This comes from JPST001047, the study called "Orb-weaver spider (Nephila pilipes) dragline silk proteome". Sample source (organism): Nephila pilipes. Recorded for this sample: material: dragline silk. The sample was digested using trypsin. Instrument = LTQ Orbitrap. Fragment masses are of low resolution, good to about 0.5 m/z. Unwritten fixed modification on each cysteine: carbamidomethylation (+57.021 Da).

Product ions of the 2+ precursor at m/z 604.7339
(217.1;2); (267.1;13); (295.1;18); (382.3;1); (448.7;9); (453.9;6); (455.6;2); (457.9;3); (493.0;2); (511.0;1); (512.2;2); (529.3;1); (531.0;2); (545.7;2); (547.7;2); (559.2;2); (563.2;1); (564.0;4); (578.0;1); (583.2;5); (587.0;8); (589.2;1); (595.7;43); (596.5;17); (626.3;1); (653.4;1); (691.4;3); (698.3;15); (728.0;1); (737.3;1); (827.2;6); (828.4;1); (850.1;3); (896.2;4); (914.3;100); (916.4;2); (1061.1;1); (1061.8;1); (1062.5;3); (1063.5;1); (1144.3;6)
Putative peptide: FFSEDECM(ox)K
Estimated probability: 99%
Could also be: none found
PTMs: oxidation on M8 | Chemical formula: C51H73N11O19S2 | Calculated monoisotopic mass: 1207.4526 Da | Share of listed intensity explained: 76% | Backbone bonds with an ion: 7 of 8 | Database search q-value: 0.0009 | Neutral mass: 1207.453 Da | Residues whose order the peaks leave open: C7-M8
Identified fragments: y3 at 453.9; y4 at 583.2; y5 at 698.3; y6 at 827.2; y7 at 914.3; y7 2+ at 457.9; y8 2+ at 531.0; b2 at 295.1; b8 at 1062.5; y7-H2O at 896.2; y7-H2O 2+ at 448.7; a2 at 267.1; parent-H2O 2+ at 595.7; y6 M+1 at 828.4; b8 M+1 at 1063.5